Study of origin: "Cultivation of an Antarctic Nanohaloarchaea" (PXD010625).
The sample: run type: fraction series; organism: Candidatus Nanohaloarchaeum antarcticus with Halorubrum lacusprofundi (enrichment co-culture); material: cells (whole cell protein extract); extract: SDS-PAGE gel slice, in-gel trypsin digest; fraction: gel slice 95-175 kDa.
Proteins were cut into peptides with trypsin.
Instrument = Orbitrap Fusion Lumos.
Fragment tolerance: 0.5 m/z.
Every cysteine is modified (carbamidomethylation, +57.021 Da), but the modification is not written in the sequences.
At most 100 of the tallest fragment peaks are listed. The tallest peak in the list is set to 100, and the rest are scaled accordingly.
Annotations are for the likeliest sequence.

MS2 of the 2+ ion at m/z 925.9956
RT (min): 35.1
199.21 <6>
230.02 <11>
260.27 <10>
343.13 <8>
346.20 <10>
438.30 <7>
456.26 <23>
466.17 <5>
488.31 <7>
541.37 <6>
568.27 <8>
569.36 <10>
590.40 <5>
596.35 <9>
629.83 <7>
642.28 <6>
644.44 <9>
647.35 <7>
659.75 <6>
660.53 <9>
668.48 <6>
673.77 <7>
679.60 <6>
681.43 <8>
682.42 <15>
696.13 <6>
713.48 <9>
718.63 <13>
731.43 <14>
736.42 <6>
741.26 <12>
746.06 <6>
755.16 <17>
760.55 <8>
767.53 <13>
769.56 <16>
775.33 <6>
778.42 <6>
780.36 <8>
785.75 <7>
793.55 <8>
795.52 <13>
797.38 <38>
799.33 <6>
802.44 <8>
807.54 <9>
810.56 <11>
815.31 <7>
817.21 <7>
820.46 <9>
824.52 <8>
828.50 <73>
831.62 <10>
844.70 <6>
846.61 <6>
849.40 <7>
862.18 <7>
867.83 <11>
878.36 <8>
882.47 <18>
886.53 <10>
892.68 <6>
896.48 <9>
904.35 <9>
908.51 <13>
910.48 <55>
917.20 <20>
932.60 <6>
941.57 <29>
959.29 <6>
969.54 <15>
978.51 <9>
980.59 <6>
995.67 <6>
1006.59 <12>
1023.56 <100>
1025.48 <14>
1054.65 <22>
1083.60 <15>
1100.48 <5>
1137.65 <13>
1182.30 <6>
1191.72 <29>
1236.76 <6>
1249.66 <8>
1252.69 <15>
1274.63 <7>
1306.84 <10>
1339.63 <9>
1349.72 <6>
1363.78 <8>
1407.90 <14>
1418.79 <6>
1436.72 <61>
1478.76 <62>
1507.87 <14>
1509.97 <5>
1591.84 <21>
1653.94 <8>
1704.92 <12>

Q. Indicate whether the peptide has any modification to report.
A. No.

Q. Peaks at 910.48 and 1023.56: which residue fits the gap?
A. Observed 113.08, residue mass 113.08, matched to leucine or isoleucine (L/I).

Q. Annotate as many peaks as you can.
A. {"1023.56": "b9", "828.50": "y8", "1478.76": "b14", "910.48": "b8", "797.38": "b7", "941.57": "y9", "1191.72": "y11", "1054.65": "y10", "1591.84": "b15", "917.20": "precursor-H2O^2+", "882.47": "a8", "755.16": "y14^2+", "682.42": "b13^2+", "1407.90": "y13", "731.43": "y7", "1006.59": "b9-NH3", "1704.92": "b16", "810.56": "y8-H2O", "230.02": "b2", "1306.84": "y12", "260.27": "y2", "660.53": "y6", "596.35": "y11^2+ or b11^2+", "713.48": "y7-H2O", "780.36": "b7-NH3", "1363.78": "b13", "343.13": "b3", "488.31": "y4", "1274.63": "b12-H2O", "541.37": "y5-H2O", "642.28": "b6-H2O"}

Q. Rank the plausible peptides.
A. DNITTDHIIPATADILK
Probability: 0.99
Other contenders: none

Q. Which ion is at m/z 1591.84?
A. At m/z 1591.84 the ion is b15, which denotes the first 15 residues (DNITTDHIIPATADI), charge 1+.

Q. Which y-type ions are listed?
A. y2, y4, y6, y7, y8, y9, y10, y11, y12, y13 and y14.

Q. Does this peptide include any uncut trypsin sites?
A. None.

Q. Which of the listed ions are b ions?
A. b2, b3, b7, b8, b9, b13, b14, b15 and b16.